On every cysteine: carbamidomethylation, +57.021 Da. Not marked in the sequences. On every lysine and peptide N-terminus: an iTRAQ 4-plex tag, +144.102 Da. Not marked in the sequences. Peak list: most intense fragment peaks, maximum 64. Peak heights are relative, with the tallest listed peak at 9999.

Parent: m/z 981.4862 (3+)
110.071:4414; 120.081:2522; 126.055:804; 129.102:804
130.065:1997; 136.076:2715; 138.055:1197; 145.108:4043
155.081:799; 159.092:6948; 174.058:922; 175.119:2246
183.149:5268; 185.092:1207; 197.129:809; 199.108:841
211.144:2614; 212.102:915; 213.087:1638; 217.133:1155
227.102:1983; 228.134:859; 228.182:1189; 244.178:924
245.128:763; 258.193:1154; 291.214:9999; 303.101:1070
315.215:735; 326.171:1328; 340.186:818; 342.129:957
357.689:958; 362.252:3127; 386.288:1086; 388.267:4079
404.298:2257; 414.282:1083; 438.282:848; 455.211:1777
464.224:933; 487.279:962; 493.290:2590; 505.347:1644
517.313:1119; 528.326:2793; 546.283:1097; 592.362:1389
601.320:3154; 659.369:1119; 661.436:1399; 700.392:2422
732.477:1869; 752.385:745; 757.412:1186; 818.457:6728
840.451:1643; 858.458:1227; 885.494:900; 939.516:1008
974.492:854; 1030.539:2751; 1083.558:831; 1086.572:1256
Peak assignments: {"291.214": "y1", "362.252": "y2", "493.290": "y3", "592.362": "y4", "818.457": "y6", "1030.539": "y8", "244.178": "b1", "487.279": "b3", "601.320": "b4", "700.392": "b5", "757.412": "b6", "858.458": "b7", "1086.572": "b9", "840.451": "b7-18", "939.516": "b8-18", "326.171": "internal DPI", "340.186": "internal PIE", "342.129": "internal EDP", "455.211": "internal DPIE", "159.092": "imm. W", "145.108": "intact tag"}
Match: VWGNVGTVEWADPIEDPDPEVMAK
Est. probability: 0.99
Other contenders: none close
Mods: only the fixed ones
Formula: C127[13C]6H200N30[15N]2O41S
Theoretical neutral mass: 2941.4411 Da
Matched intensity: 46%
Source protein: Heterogeneous nuclear ribonucleoprotein Q (Syncrip, Q7TMK9)
Measured neutral mass: 2941.437 Da
Stretches of unproven order: W2-G3, V8-E9, W10-D16, P17-D18, P19-E20

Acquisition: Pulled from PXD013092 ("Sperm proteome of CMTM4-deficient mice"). The sample material stems from Mus musculus. Sample conditions: material: sperm; itraq mix: Cmtm4 knockout and wild type. Proteins were subjected to digestion with trypsin. Acquisition was done on Q Exactive.